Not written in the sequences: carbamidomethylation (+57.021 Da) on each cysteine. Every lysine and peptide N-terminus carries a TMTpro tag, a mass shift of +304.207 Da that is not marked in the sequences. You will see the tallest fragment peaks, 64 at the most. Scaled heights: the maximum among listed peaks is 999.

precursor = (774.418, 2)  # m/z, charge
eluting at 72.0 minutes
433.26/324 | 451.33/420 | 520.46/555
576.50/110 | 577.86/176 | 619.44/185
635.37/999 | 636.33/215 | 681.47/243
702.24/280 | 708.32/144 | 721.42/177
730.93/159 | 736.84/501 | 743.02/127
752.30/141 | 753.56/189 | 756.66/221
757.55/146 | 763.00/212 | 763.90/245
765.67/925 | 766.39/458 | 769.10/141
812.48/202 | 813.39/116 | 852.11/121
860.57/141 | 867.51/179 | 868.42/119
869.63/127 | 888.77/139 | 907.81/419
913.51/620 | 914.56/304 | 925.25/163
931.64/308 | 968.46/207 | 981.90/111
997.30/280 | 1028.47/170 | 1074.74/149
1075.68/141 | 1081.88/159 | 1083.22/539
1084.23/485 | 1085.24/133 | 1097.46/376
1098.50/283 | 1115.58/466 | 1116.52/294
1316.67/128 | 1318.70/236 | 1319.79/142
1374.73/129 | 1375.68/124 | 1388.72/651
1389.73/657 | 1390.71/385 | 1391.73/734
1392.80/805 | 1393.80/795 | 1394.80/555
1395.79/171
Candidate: QSDTMTEK
Conf.: secure
Chemical formula: C52[13C]14H112N12[15N]4O23S
Calculated mass: 1546.8158 Da
Explained intensity: 37%
Cleavages seen: 7 of 7
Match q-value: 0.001
Taxon: Homo sapiens
Fragment assignments: 451.33 [y1]; 681.47 [y3]; 812.48 [y4]; 913.51 [y5]; 1028.47 [y6]; 1115.58 [y7]; 433.26 [b1]; 520.46 [b2]; 635.37 [b3]; 867.51 [b5]; 968.46 [b6]; 1097.46 [b7]; 765.67 [parent-H2O^2]; 766.39 [parent-NH3^2]; 636.33 [b3+i]; 813.39 [y4+i]; 868.42 [b5+i]; 914.56 [y5+i]; 1116.52 [y7+i]

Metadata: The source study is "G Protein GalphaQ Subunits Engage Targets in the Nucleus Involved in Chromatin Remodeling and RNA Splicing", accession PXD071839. Biological source: Homo sapiens. Recorded for this sample: strain: HEK293A; material: cells; extract: streptavidin pulldown of biotinylated proteins; multiplexed conditions: Galphaq(Q209L)-TurboID, Galphaq(wild type)-TurboID, TurboID-CaaX control. Proteolytic enzyme: trypsin. Instrument: Orbitrap Fusion (fragmentation by CID). Fragment tolerance: 0.5 m/z.